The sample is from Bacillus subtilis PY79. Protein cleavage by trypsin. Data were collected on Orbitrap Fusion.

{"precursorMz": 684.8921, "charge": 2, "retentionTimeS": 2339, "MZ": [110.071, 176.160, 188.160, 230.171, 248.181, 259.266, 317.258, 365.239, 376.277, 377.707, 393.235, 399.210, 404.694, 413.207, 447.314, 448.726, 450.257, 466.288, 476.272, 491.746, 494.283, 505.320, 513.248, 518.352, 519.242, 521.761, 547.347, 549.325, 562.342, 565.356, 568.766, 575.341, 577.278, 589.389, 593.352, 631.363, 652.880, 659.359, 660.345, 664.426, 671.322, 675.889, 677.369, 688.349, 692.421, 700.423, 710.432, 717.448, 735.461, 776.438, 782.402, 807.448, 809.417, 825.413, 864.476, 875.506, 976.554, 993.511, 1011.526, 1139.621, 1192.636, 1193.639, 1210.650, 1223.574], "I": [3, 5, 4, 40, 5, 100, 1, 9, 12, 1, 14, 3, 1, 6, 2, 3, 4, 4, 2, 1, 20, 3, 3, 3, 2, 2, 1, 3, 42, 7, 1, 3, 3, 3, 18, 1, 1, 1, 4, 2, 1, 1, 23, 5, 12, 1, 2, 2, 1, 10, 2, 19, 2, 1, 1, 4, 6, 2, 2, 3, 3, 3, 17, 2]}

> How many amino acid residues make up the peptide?
A total of 8 residues.

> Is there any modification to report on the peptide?
Yes. On the peptide: a TMT 6/10/11-plex tag on the N-terminus, deamidation on N5 and a TMT 6/10/11-plex tag on K8.

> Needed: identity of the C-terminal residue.
Lysine, written K.

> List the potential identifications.
[TMT6plex]-YTVVN[Deamidated]GEK[TMT6plex]
Match confidence: high, 99%

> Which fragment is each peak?
y1 +K[TMT6plex] = 376.277 | y2 +E = 505.320 | y3 +G = 562.342 | y4 +N[Deamidated] = 677.369 | y5 +V = 776.438 | y6 +V = 875.506 | y7 +T = 976.554 | b1 +[TMT6plex]-Y = 393.235 | b2 +T = 494.283 | b3 +V = 593.352 | b4 +V = 692.421 | b5 +N[Deamidated] = 807.448 | b6 +G = 864.476 | b7 +E = 993.511 | y4-H2O = 659.359 | y4-NH3 = 660.345 | b2-H2O = 476.272 | b3-H2O = 575.341 | a1 = 365.239 | a2 = 466.288 | a3 = 565.356 | a4 = 664.426 | precursor-H2O²⁺ = 675.889 | cleaved tag = 230.171

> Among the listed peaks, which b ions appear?
b1, b2, b3, b4, b5, b6 and b7.

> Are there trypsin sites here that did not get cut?
None were missed.

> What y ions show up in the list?
y1, y2, y3, y4, y5, y6 and y7.

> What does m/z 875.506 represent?
The ion observed at m/z 875.506 is y6. It represents the last 6 residues (VVNGEK), charge 1+.